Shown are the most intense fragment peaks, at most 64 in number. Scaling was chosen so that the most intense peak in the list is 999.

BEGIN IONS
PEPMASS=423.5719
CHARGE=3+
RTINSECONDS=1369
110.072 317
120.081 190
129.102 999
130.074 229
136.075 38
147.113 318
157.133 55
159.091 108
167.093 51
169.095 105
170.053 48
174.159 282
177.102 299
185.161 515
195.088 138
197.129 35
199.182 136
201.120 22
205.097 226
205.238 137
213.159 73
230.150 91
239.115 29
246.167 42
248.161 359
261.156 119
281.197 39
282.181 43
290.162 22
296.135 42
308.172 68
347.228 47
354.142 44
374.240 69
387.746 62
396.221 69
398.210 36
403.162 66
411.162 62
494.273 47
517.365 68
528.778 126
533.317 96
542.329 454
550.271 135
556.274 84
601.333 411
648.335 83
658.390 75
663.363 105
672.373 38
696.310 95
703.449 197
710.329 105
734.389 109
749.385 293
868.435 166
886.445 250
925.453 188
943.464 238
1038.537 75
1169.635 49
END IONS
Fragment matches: imm H (110.07) | y1-H2O (129.10) | y1 (147.11) | imm W (159.09) | b2 (213.16) | y2-H2O (230.15) | y2 (248.16) | int. GHT (296.14) | int. LGH (308.17) | y3 (347.23) | int. HTD (354.14) | int. TDW (403.16) | int. GHTD (411.16) | y9²⁺ (528.78) | y4 (533.32) | y5 (648.34) | y6 (749.39) | y7-H2O (868.44) | y7 (886.45) | y8-H2O (925.45) | y8 (943.46) | y9-H2O (1038.54) | y10 (1169.64)
Peptide candidates:
1) VLLGHTDWVTK, probability 0.99
PTMs: none
Chemical formula: C59H93N15O16
Theoretical neutral mass: 1267.6925 Da
Error: +1.1 ppm
Share of listed intensity explained: 46%
Cleavages seen: 10 of 10
Observed mass: 1267.694 Da
Order not shown by the fragments: none

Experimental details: The enzyme used for digestion was trypsin.